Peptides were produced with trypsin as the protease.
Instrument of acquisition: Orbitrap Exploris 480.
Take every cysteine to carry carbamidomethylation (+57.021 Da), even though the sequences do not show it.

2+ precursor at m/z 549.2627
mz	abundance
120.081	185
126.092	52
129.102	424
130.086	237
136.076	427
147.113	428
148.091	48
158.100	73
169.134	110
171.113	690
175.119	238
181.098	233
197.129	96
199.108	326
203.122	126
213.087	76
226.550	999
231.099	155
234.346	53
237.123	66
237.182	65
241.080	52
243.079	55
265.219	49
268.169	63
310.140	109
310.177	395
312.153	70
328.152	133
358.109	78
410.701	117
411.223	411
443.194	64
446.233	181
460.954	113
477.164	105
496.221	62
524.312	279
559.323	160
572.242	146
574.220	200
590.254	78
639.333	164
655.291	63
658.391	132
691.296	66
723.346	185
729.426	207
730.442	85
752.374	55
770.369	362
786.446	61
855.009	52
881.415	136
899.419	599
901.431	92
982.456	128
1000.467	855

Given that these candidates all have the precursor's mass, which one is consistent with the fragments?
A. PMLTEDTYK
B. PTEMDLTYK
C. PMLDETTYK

B, PTEMDLTYK. Matched b and y ions: 6 for A, 11 for B and 4 for C.

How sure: 0.99
Peak identities: {"y1-H2O+": 129.102, "y1-NH3+": 130.086, "Imm-Y": 136.076, "y1+": 147.113, "a2+": 171.113, "b2-H2O+": 181.098, "b2+": 199.108, "TE-H2O internal": 213.087, "TE internal": 231.099, "b3-H2O+": 310.140, "y2+": 310.177, "b3+": 328.152, "y3+": 411.223, "TEMD internal": 477.164, "y4+": 524.312, "b5+": 574.220, "y5+": 639.333, "y6-H2O+": 752.374, "y6+": 770.369, "y7-H2O+": 881.415, "y7+": 899.419, "y8-H2O+": 982.456, "y8+": 1000.467}